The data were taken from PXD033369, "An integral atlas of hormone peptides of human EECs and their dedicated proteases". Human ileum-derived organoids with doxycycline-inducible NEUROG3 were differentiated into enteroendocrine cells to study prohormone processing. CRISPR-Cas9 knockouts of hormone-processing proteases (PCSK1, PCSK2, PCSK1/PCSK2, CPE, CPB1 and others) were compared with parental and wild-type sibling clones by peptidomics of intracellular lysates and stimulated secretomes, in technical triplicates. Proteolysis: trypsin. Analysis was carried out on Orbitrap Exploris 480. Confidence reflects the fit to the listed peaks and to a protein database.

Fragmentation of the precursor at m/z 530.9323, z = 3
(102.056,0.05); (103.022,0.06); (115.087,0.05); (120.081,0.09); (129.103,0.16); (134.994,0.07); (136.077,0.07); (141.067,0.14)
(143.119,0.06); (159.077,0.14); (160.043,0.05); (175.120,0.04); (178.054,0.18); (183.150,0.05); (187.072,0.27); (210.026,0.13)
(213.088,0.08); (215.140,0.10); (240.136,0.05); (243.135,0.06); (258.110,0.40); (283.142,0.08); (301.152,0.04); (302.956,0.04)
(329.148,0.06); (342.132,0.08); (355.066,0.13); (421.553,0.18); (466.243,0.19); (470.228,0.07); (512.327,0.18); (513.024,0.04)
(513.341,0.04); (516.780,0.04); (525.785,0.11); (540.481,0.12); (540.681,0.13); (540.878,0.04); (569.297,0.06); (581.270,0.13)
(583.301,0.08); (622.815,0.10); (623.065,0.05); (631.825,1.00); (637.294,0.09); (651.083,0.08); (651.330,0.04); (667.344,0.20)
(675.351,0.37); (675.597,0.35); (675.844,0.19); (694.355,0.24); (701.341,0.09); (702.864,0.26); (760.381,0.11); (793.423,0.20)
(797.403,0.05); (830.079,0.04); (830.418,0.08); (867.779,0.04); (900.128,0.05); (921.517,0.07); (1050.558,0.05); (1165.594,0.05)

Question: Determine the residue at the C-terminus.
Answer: Arginine, i.e. R.

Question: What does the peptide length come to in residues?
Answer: It has 15 residues.

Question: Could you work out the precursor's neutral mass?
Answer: 1589.775 Da, the result of (m/z minus 1.00728) times 3.

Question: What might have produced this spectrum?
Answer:
1. ADAAPDEKVLDSGFR [0.99]

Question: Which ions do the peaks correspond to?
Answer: E immonium (102.06), F immonium (120.08), a2 (159.08), y1 (175.12), b2 (187.07), PD internal (213.09), AAP internal (240.14), b3 (258.11), a4 (301.15), b4 (329.15), PDE internal (342.13), y4 (466.24), PDEK internal (470.23), y9-H2O²⁺ (516.78), y9²⁺ (525.79), PDEKV internal (569.30), y5 (581.27), y10²⁺ (583.30), y11-H2O²⁺ (622.82), y11²⁺ (631.83), y12²⁺ (667.34), y6 (694.36), y13²⁺ (702.86), y14²⁺ (760.38), y7 (793.42), y8 (921.52), y9 (1050.56), y10 (1165.59)

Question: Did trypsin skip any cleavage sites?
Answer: 1 found, after K8.